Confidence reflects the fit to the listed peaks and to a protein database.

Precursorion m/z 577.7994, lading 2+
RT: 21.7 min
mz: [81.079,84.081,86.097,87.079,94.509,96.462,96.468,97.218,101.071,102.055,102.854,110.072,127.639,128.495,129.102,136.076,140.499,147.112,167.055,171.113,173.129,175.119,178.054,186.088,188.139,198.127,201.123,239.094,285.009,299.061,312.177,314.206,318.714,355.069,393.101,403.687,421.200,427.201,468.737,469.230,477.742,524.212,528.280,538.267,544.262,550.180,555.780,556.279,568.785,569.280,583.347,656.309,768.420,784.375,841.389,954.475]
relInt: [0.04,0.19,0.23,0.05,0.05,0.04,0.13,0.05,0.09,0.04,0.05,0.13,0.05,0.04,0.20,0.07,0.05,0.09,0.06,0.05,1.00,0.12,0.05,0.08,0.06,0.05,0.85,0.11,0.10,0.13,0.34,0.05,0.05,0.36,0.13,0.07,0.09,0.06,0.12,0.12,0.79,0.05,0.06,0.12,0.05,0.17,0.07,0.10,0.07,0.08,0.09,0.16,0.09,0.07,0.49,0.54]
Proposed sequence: TVLGQTQDHR - 99%
Chemical formula: C47H79N17O17 | Calculated monoisotopic mass: 1153.5840 Da | Precursor mass error: +0.2 ppm | Explained intensity: 63% | Backbone bonds with an ion: 7 of 9 | Observed mass: 1153.584 Da
Identified fragments:
  175.119 y1
  312.177 y2
  427.201 y3
  656.309 y5
  784.375 y6
  841.389 y7
  421.200 y7^2
  954.475 y8
  477.742 y8^2
  201.123 b2
  314.206 b3
  468.737 y8-H2O^2
  469.230 y8-NH3^2
  173.129 a2
  569.280 prec-NH3^2
  171.113 int LG
  186.088 int GQ
  86.097 imm. L/I
  101.071 imm. Q
  110.072 imm. H

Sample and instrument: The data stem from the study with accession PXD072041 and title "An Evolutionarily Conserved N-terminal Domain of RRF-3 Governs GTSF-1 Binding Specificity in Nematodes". Species listed for the study: Caenorhabditis briggsae and Pristionchus pacificus. The digest was prepared with trypsin. Instrument: Q Exactive Plus (fragmentation by HCD).